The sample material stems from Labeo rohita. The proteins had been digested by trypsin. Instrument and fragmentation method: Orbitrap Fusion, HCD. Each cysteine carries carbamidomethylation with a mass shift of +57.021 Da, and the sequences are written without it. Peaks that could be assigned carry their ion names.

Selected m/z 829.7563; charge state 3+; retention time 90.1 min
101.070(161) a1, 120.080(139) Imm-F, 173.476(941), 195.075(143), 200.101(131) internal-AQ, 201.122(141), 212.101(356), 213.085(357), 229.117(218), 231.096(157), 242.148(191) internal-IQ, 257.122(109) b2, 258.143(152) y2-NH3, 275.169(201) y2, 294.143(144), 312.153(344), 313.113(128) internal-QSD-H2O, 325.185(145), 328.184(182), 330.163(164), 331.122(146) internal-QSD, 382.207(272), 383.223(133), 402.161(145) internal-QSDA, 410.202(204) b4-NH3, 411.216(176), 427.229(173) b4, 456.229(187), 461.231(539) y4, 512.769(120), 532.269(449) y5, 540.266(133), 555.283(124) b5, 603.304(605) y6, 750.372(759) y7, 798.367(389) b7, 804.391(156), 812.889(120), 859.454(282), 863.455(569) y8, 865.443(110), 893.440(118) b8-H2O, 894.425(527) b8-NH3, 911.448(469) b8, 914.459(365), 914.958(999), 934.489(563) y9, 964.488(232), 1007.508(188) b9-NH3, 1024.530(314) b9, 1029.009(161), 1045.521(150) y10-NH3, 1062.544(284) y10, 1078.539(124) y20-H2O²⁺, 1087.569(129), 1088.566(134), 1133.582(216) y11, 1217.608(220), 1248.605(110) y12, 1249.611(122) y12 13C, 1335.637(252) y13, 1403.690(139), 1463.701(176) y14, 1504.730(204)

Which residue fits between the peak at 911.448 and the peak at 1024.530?
Delta = 113.082; match: leucine or isoleucine (L/I) (residue mass 113.084).

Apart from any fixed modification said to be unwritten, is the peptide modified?
None.

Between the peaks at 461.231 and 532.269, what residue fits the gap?
The gap equals 71.038 and corresponds to alanine (A), which has a residue mass of 71.037.

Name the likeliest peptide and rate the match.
{"QQGIQENLIQSDAQALFAAGEQK": "99%"}

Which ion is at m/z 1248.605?
The peak at m/z 1248.605 is assigned to y12, which represents the last 12 residues (DAQALFAAGEQK), charge 1+.

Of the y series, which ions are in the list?
y2, y4, y5, y6, y7, y8, y9, y10, y11, y12, y13 and y14.